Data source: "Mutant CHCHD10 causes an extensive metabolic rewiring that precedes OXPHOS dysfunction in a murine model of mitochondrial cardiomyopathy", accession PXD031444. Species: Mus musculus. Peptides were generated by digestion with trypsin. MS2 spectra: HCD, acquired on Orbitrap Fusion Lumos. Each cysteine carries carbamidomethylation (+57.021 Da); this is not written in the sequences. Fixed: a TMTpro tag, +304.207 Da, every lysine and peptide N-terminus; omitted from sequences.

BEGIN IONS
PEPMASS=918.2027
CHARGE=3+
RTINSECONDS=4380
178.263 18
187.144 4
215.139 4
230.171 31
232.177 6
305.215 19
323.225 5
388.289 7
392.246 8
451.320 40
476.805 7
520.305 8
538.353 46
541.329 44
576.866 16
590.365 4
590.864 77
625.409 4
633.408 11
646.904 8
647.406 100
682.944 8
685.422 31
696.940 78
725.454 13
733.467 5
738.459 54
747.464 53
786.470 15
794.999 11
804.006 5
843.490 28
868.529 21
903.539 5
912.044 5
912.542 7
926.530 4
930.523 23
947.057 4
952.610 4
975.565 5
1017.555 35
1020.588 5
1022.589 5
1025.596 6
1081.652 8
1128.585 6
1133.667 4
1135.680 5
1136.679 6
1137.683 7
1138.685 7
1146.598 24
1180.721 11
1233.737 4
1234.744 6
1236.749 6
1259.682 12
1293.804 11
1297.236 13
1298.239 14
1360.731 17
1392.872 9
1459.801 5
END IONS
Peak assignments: 451.320 = y1 | 538.353 = y2 | 685.422 = y3 | 786.470 = y4 | 843.490 = y5 | 930.523 = y6 | 1017.555 = y7 | 1146.598 = y8 | 1259.682 = y9 | 1360.731 = y10 | 1459.801 = y11 | 392.246 = b1 | 520.305 = b2 | 952.610 = b3 | 476.805 = b3^2+ | 1081.652 = b4 | 541.329 = b4^2+ | 1180.721 = b5 | 590.864 = b5^2+ | 1293.804 = b6 | 647.406 = b6^2+ | 1392.872 = b7 | 696.940 = b7^2+ | 747.464 = b8^2+ | 804.006 = b9^2+ | 868.529 = b10^2+ | 912.044 = b11^2+ | 1128.585 = y8-H2O | 738.459 = b8-H2O^2+ | 794.999 = b9-H2O^2+ | 903.539 = b11-NH3^2+ | 975.565 = b13-NH3^2+ | 1025.596 = b14-H2O^2+ | 187.144 = int(TI-CO) | 215.139 = int(TI) | 305.215 = cleaved tag | 912.542 = b11^2+ 13C
Ranked matches:
1) SQKEVLVTIESSGTFSK, almost certain
Monoisotopic mass: 2751.5840 Da
Mass error: +0.8 ppm
Bond coverage: 16 of 16
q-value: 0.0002
From protein: Pregnancy zone protein (Pzp, Q61838)
Residues: 1290-1306
Measured neutral mass: 2751.586 Da